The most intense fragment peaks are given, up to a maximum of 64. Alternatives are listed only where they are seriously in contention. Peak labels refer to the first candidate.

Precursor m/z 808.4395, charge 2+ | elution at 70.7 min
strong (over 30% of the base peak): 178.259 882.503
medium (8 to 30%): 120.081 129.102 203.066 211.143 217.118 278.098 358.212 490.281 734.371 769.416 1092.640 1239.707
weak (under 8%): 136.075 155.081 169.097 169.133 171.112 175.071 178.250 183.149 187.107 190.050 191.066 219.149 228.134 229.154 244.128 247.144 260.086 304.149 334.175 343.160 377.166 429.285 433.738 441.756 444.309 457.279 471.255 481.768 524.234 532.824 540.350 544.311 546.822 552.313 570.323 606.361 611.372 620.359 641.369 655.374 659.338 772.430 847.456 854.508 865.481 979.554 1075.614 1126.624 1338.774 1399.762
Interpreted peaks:
  120.081 imm F
  169.097 int VS-H2O
  171.112 int VA
  175.071 int SD-CO
  183.149 int LP-CO
  187.107 int VS
  191.066 y2
  203.066 int SD
  211.143 int LP
  219.149 int FV-CO
  228.134 b2
  244.128 int DK
  247.144 int FV
  260.086 y3-H2O
  278.098 y3
  334.175 int FVS
  343.160 b3
  358.212 int PLF
  377.166 y4
  441.756 b8^2+
  457.279 int PLFV
  471.255 b4
  481.768 b9-NH3^2+
  490.281 b9^2+
  524.234 y5
  544.311 int PLFVS
  546.822 b10^2+
  552.313 b5-H2O
  570.323 b5
  620.359 b11^2+
  659.338 int PLFVSD
  734.371 y7
  769.416 b7
  847.456 y8
  854.508 a8
  865.481 b8-NH3
  882.503 b8
  979.554 b9
  1075.614 b10-NH3
  1092.640 b10
  1239.707 b11
  1338.774 b12
Possible sequences: {"INDKVAQLPLFVSDG": "confident, 99%"}
Modified residues: none
Theoretical neutral mass: 1614.8617 Da
Error: +1.7 ppm
Intensity explained: 62%
Neutral mass: 1614.864 Da
Order not shown by the fragments: I1-N2, A6-Q7, D14-G15

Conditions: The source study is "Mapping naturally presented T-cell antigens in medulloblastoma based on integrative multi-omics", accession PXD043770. Sample source (organism): Homo sapiens. Sample conditions: material: brain tumor tissue; clinical group: medulloblastoma; extract: HLA class II immunoprecipitation (Tü39 and L243). The peptides went into the measurement without being digested by a protease. How were the spectra acquired? On Orbitrap Fusion Lumos, using HCD.